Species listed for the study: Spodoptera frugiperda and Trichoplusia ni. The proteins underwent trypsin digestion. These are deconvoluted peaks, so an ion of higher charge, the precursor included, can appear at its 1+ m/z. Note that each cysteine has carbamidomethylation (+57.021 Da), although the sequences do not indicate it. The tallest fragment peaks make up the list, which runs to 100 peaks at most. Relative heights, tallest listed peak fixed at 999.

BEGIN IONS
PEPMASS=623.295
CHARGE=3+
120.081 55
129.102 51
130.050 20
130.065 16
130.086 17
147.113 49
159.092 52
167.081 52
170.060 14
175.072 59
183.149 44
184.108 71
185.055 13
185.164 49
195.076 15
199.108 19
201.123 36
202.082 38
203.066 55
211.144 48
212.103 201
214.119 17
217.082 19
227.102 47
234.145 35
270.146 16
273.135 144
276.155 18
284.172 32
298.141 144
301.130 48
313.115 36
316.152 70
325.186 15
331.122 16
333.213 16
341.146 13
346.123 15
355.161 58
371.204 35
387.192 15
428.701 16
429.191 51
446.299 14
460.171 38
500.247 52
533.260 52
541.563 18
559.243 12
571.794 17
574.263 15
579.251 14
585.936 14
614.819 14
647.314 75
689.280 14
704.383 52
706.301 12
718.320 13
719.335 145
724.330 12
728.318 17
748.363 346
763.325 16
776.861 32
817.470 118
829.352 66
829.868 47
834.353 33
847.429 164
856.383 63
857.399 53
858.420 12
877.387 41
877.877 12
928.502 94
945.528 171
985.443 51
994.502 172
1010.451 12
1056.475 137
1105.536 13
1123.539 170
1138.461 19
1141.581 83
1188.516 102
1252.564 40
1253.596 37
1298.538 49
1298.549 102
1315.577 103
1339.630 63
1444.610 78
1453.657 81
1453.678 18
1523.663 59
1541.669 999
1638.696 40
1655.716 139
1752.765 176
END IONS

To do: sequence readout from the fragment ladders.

The precursor ion (m/z 623.295, charge 3+) has a neutral mass of 1866.863 Da.

y series from the C-terminal end, starting value H2O + H+ (19.018):
y1 147.113: +128.095 = K
y2 284.172: +137.059 = H
y3 371.204: +87.032 = S
y4 500.247: +129.043 = E
y5 647.314: +147.067 = F
y6 748.363: +101.049 = T
y7 847.429: +99.066 = V
y8 994.502: +147.073 = F
y9 1123.539: +129.037 = E
y11 1339.630: +216.091 = possibly D + T, or E + S (order not shown)
y12 1453.657: +114.027 = N
Final y -> MH+: 414.21 = a gap of unknown composition

Stepping through the b ions from the N-terminus, beginning from a proton (1.007):
b2 203.066: +202.059 = possibly A + M, or D + S (order not shown)
b3 316.152: +113.086 = L/I

From b 316.152, y 1453.657 and the neutral mass: 99.07 = V

Reading, N- to C-terminus: [202.059 Da]LVN[216.091 Da]EFVTFESHK (unresolved stretches are given as masses). I and L are not distinguished.

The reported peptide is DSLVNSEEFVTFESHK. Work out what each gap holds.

202.059 Da is DS, whose residues add up to 202.059.
216.091 Da is SE, whose residues add up to 216.075.
Its calculated mass is 1866.864 Da, and the precursor gives 1866.863.

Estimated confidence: almost certain
Peak identities:
mz,ion
147.113,y1
284.172,y2
371.204,y3
500.247,y4
647.314,y5
748.363,y6
847.429,y7
994.502,y8
1123.539,y9
1339.630,y11
1453.657,y12
776.861,y13 2+
203.066,b2
316.152,b3
129.102,y1-H2O
130.086,y1-NH3
1105.536,y9-H2O
718.320,y12-H2O 2+
185.055,b2-H2O
298.141,b3-H2O
728.318,b7-NH3
175.072,a2
313.115,internal NSE-H2O
331.122,internal NSE
346.123,internal SEE
120.081,imm F